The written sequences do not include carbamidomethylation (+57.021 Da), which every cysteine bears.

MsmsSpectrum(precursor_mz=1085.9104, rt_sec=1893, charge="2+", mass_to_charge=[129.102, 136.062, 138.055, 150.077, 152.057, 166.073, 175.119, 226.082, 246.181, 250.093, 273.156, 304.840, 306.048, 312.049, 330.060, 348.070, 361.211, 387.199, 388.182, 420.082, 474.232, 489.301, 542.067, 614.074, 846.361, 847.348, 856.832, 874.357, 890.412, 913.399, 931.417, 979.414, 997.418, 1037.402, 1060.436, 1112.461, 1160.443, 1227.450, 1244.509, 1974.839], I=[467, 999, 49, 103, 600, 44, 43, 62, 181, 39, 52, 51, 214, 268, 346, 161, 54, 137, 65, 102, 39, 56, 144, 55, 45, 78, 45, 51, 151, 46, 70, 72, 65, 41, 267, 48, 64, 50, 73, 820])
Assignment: SGKNSQEDS[Phospho]EDS[Phospho]EEKDVK, probability 0.90
Molecular formula: C78H129N23O45P2
Calculated monoisotopic mass: 2169.7988 Da
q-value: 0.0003
Neutral mass: 2169.806 Da
Interpreted peaks:
y2: 246.181
y3: 361.211
y4: 489.301
b3: 273.156
b4: 387.199
b5: 474.232
b8: 846.361
y1-H2O: 129.102

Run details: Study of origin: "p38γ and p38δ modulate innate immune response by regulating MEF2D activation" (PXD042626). The sample was sourced from Mus musculus. Peritoneal macrophage lysate (0.5 mg) reduced with TCEP, alkylated with chloroacetamide, trypsin digested; TiO2 phosphopeptide enrichment, HLB desalting; nano reversed-phase LC 240-min gradient, Q Exactive, top-12 data-dependent HCD; PEAKS search. Protease for the digest: trypsin. Instrument of acquisition: Q Exactive HF.